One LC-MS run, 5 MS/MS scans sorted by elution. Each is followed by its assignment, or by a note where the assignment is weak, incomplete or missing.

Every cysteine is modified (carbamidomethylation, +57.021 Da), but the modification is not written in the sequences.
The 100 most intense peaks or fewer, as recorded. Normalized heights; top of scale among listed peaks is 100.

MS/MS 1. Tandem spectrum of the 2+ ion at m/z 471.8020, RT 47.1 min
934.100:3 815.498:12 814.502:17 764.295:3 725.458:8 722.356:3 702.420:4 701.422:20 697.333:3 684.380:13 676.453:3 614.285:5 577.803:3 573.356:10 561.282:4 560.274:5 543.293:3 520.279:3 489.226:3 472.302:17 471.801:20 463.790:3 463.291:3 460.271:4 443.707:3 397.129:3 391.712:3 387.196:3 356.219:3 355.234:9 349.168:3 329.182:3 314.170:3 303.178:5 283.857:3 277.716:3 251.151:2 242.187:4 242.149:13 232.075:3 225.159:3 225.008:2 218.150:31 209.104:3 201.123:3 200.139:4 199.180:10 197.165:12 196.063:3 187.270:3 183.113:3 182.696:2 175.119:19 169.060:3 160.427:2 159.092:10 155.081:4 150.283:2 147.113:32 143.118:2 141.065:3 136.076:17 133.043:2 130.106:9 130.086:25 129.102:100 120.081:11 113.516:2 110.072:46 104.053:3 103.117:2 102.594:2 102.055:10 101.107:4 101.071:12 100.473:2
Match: KIQLLEAK (prob. 99%)
Calculated mass: 941.5910 Da
Mass error: -1.6 ppm
Labelled peaks: Q immonium 101.071, a1 101.107, E immonium 102.055, y1-H2O 129.102, y1-NH3 130.086, y1-H2O isotope 130.106, y1 147.113, y2-H2O 200.139, y2-NH3 201.123, y2 218.150, b2-NH3 225.159, b2 242.187, internal-LEA 314.170, y3-H2O 329.182, internal-IQL 355.234, internal-LLE 356.219, y4 460.271, p-NH3 2+ 463.291, p-NH3 2+ isotope 463.790, p 2+ 471.801, p 2+ isotope 472.302, y5 573.356, y6-NH3 684.380, y6 701.422, y6 isotope 702.420, b6 725.458, y7 814.502, y7 isotope 815.498

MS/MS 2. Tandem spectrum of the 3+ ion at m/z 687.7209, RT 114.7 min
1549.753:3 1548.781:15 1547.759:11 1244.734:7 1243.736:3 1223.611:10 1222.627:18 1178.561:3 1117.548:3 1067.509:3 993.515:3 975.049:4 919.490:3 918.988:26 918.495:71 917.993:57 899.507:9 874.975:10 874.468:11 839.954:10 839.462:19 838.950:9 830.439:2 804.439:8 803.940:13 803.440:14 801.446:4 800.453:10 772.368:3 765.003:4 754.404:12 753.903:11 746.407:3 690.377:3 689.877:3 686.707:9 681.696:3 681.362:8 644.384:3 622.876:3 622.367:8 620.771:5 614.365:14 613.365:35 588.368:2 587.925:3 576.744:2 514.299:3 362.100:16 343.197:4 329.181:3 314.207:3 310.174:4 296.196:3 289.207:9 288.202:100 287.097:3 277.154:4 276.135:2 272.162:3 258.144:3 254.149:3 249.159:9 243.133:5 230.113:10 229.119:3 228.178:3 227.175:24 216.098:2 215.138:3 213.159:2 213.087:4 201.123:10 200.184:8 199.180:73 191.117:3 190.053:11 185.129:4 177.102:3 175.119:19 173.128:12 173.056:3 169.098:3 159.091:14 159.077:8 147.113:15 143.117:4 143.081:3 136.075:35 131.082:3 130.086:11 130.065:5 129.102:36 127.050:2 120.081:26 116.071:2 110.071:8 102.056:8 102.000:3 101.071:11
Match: LLSAAVQAFYLRDPIDLR (prob. 99%)
Calculated mass: 2060.1419 Da
Mass error: -0.5 ppm
Labelled peaks: Q immonium 101.071, F immonium 120.081, internal-SA-CO 131.082, Y immonium 136.075, internal-AA 143.081, internal-SA 159.077, internal-LS-CO 173.128, y1 175.119, a2 199.180, a2 isotope 200.184, internal-LS 201.123, internal-DP 213.087, b2 227.175, b2 isotope 228.178, internal-ID 229.119, internal-SAA 230.113, internal-YL-CO 249.159, internal-LSA-H2O 254.149, internal-LSA 272.162, internal-YL 277.154, y2 288.202, y2 isotope 289.207, b3-H2O 296.196, b3 314.207, internal-SAAV 329.181, internal-LSAA 343.197, y5 613.365, y5 isotope 614.365, y11-NH3 2+ 681.362, y11 2+ 689.877, y11 2+ isotope 690.377, y12 2+ 753.903, y12 2+ isotope 754.404, y13 2+ 803.440, y13 2+ isotope 803.940, y13 2+ 2nd isotope 804.439, y14-NH3 2+ 830.439, y14 2+ 838.950, y15 2+ 874.468, y15 2+ isotope 874.975, y16 2+ 917.993, y16 2+ isotope 918.495

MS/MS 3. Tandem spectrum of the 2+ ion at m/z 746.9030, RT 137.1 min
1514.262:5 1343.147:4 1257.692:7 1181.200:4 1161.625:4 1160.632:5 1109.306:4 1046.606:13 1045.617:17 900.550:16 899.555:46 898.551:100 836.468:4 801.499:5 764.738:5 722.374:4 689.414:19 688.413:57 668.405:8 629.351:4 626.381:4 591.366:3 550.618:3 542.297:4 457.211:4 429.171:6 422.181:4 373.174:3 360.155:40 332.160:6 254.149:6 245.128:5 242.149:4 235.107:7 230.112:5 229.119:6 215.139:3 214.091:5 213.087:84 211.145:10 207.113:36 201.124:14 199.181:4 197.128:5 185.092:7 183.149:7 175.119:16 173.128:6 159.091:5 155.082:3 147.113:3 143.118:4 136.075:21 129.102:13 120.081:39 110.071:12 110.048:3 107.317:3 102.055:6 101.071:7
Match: no peptide assigned

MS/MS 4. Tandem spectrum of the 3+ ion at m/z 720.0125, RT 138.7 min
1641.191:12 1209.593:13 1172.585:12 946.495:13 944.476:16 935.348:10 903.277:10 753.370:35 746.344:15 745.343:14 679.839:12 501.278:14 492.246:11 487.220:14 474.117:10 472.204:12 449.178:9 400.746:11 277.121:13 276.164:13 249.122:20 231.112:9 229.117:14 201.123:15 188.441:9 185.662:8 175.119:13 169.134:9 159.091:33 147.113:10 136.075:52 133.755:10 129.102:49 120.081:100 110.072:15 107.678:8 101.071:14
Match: no reliable match

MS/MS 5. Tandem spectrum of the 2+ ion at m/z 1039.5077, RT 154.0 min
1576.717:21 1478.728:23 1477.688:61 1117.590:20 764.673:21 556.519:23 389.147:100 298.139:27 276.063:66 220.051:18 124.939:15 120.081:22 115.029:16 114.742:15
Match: DCIIVGGMDMVAQALELSR (prob. 60%)
Labelled peaks: b2 276.063, b3 389.147, y10 1117.590, y14 1477.688

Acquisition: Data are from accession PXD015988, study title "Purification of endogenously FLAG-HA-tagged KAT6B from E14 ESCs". The sample originates from Mus musculus. The sample was digested using trypsin. Measured on Orbitrap Fusion Lumos (HCD).